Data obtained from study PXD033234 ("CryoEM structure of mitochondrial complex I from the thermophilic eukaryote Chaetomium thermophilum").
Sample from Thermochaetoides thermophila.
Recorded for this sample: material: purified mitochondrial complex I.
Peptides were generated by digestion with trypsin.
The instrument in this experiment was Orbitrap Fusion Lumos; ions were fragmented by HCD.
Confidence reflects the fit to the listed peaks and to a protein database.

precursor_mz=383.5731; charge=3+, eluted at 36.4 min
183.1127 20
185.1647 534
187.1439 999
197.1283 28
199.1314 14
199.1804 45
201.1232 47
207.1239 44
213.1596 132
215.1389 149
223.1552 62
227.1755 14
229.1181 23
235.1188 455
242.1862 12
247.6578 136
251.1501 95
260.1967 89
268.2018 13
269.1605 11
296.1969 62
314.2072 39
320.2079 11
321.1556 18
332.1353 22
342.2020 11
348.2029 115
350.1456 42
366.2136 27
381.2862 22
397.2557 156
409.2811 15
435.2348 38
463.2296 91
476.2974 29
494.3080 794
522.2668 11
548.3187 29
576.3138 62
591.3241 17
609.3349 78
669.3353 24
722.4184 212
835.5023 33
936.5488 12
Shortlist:
  LVTIIDPHIK, secure, 99%
Mods: none
Molecular formula: C54H93N13O14
Calculated mass: 1147.6965 Da
Mass error: +0.8 ppm
Cleavages seen: 7 of 9
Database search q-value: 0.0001
Protein's organism: Chaetomium thermophilum
Order not shown by the fragments: L1-V2, I9-K10
Peak assignments: 183.1127: int VT-H2O, 185.1647: a2+, 187.1439: int TI-CO, 197.1283: int TI-H2O, 199.1314: y3++, 199.1804: int II-CO, 201.1232: int VT, 207.1239: int PH-CO, 213.1596: b2+, 215.1389: int TI, 223.1552: int HI-CO, 227.1755: int II, 229.1181: int ID, 235.1188: int PH, 242.1862: y2-H2O+, 247.6578: y4++, 251.1501: int HI, 260.1967: y2+, 296.1969: b3-H2O+, 314.2072: b3+, 342.2020: int IID, 348.2029: int PHI, 350.1456: int DPH, 397.2557: y3+, 409.2811: b4-H2O+, 463.2296: int IDPH, 476.2974: y4-H2O+, 494.3080: y4+, 591.3241: y5-H2O+, 609.3349: y5+, 722.4184: y6+, 835.5023: y7+, 936.5488: y8+